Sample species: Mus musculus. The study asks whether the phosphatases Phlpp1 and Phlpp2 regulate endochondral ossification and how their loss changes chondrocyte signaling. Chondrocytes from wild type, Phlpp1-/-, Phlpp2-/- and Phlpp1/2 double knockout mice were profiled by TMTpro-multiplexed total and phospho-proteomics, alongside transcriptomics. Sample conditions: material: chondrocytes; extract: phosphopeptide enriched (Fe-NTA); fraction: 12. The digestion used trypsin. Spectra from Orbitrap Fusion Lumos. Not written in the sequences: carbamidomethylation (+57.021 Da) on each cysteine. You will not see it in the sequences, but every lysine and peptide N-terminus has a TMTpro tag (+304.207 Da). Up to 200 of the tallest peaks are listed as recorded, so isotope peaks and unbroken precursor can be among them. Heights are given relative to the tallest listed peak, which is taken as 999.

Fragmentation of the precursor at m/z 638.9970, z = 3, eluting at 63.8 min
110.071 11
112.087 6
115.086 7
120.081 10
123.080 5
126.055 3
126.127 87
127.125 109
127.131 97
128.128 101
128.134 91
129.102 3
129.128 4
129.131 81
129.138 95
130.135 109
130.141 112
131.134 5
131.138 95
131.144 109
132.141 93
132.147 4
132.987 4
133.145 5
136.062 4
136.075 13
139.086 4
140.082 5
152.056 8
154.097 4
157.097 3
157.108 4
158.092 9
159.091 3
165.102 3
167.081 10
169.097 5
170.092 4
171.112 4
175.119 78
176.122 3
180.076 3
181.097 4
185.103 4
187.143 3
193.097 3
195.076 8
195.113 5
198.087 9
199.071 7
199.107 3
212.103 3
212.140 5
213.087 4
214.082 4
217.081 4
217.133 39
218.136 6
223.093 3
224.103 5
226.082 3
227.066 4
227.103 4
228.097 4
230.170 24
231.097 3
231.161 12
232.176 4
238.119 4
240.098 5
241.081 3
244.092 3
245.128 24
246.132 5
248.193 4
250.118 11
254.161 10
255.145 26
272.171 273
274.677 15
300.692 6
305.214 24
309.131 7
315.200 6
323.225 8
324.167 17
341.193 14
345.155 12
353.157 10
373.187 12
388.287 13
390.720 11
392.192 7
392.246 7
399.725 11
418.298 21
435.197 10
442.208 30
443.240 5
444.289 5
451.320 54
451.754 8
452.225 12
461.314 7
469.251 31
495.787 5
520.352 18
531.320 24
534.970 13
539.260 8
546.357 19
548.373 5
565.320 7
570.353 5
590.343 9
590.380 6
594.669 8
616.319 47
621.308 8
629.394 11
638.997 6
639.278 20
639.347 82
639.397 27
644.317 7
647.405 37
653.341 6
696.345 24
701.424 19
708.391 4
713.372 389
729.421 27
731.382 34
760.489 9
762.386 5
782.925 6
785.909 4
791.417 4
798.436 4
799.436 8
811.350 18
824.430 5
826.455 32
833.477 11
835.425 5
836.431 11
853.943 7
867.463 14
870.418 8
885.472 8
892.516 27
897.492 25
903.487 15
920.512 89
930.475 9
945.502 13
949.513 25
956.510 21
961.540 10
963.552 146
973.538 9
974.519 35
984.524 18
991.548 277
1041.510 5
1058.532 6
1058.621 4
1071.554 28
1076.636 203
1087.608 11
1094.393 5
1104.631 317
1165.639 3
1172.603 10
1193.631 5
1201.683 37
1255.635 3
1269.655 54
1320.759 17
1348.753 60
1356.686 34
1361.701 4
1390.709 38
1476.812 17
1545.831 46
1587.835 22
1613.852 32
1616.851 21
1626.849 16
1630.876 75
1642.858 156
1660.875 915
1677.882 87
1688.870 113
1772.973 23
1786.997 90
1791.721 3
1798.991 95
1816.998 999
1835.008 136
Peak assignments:
| m/z | ion |
|---|---|
| 175.119 | y1 |
| 272.171 | y2 |
| 811.350 | y6 |
| 461.314 | b1 |
| 231.161 | b1++ |
| 274.677 | b2++ |
| 833.477 | b5 |
| 920.512 | b6 |
| 991.548 | b7 |
| 1104.631 | b8 |
| 1201.683 | b9 |
| 1348.753 | b10 |
| 1476.812 | b11 |
| 157.108 | y1-H2O |
| 158.092 | y1-NH3 |
| 254.161 | y2-H2O |
| 255.145 | y2-NH3 |
| 341.193 | y3-H3PO4 |
| 469.251 | y4-H3PO4 |
| 616.319 | y5-H3PO4 |
| 713.372 | y6-H3PO4 |
| 826.455 | y7-H3PO4 |
| 897.492 | y8-H3PO4 |
| 984.524 | y9-H3PO4 |
| 1071.554 | y10-H3PO4 |
| 1172.603 | y11-H3PO4 |
| 1269.655 | y12-H3PO4 |
| 1356.686 | y13-H3PO4 |
| 531.320 | b2-NH3 |
| 729.421 | b4-NH3 |
| 903.487 | b6-NH3 |
| 451.754 | b6-H2O++ |
| 973.538 | b7-H2O |
| 974.519 | b7-NH3 |
| 1087.608 | b8-NH3 |
| 1545.831 | b12-H3PO4 |
| 520.352 | a2 |
| 892.516 | a6 |
| 963.552 | a7 |
| 1076.636 | a8 |
| 1320.759 | a10 |
| 638.997 | p+++ |
| 373.187 | PFQ internal |
| 112.087 | R-NH3 immonium |
| 120.081 | F immonium |
| 305.214 | whole tag |
| 126.127 | reporter ion |
| 127.125 | reporter ion |
| 127.131 | reporter ion |
| 128.128 | reporter ion |
| 128.134 | reporter ion |
| 129.128 | reporter ion |
| 129.131 | reporter ion |
| 129.138 | reporter ion |
| 130.135 | reporter ion |
| 130.141 | reporter ion |
| 131.134 | reporter ion |
| 131.138 | reporter ion |
| 131.144 | reporter ion |
| 132.141 | reporter ion |
| 132.147 | reporter ion |
| 133.145 | reporter ion |
| 176.122 | y1 13C |
Call: RSPTSSAIPFQS(+79.97)PR (99%)
Modifications: phosphorylation on S12; Calculated mass: 1913.9685 Da; Precursor error: +0.3 ppm; Bond coverage: 11 of 13; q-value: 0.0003; Protein match: Microtubule-associated tumor suppressor 1 homolog (Mtus1, Q5HZI1); Position in protein: 1184-1197; Order not fixed by the main ion series: P3-S5